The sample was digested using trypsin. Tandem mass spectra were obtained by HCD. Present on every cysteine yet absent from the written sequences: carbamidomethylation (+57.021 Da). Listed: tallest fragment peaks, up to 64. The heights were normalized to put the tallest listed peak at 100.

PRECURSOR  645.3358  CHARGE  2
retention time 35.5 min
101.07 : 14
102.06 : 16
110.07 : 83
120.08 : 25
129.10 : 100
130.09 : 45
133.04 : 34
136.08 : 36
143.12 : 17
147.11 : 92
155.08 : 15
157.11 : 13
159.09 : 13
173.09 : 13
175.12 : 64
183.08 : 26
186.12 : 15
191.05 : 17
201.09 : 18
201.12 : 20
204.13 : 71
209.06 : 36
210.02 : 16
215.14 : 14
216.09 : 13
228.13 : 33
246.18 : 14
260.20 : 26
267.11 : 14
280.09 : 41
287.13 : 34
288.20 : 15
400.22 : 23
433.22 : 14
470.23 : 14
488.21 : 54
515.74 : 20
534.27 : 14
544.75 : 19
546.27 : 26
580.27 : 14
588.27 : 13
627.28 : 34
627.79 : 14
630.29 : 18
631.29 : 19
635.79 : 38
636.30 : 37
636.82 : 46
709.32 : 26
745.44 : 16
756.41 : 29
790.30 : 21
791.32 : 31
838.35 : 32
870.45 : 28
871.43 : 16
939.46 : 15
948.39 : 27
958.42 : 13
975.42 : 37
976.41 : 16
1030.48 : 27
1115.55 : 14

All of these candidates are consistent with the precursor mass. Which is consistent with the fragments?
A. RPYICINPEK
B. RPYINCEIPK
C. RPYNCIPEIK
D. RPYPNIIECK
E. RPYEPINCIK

Candidate E, RPYEPINCIK.

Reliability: 0.99
Matched peaks: y1+ 147.11, y2+ 260.20, y4+ 534.27, b4+ 546.27, b6+ 756.41, b7+ 870.45, b8+ 1030.48, b8++ 515.74, y1-H2O+ 129.10, y1-NH3+ 130.09, y9-H2O+ 1115.55, p-NH3++ 636.82, imm(E) 102.06, imm(C(cam)) 133.04, imm(Y) 136.08